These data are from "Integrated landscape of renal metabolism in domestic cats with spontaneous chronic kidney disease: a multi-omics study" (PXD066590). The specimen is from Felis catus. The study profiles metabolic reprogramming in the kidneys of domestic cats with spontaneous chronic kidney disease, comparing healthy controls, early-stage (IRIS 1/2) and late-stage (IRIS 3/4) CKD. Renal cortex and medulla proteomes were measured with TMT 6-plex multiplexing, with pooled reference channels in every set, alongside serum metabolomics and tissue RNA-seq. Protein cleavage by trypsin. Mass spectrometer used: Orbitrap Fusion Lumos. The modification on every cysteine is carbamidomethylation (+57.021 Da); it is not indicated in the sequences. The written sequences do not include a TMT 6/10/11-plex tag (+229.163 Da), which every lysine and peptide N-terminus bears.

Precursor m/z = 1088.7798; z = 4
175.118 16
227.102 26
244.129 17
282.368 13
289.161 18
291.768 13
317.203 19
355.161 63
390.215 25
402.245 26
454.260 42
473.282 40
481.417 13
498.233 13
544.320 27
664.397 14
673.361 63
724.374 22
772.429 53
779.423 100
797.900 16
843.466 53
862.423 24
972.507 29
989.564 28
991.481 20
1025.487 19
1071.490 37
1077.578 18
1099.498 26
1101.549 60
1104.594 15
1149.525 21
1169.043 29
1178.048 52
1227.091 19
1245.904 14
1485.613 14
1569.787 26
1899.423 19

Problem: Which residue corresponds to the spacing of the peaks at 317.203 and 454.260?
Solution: Observed 137.057, residue mass 137.059, matched to histidine (H).

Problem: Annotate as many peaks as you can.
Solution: 175.12: y1 +R, 289.16: y2 +N, 402.25: y3 +I, 473.28: y4 +A, 544.32: y5 +A, 673.36: y6 +E, 772.43: y7 +V, 843.47: y8 +A, 972.51: y9 +E, 1101.55: y10 +E, 317.20: b1 +S, 454.26: b2 +H, 664.40: b4 +PL, 779.42: b5 +D, 390.22: b5++, 989.56: b7 +PI, 724.37: b11++, 797.90: b12++ +F, 862.42: b13++ +E, 1099.50: b17++, 1227.09: b20++ +VGV, 1169.04: b19-NH3++, 227.10: internal-PE, 355.16: internal-PEQ

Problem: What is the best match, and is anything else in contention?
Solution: SHPLDPINTQDFEQECGVGVMVTPEQIEEAVEAAINR
Confidence: 99%
Runners-up: none

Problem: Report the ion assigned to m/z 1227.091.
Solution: The m/z 1227.091 peak is b20++, meaning the first 20 residues (SHPLDPINTQDFEQECGVGV), charge 2+.

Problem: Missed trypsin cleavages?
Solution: Count: 0.

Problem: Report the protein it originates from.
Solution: glutamine--tRNA ligase (QARS1, A0ABI8ASW9), residues 96 to 132.

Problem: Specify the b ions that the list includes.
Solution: b1, b2, b4, b5, b7, b11, b12, b13, b17 and b20.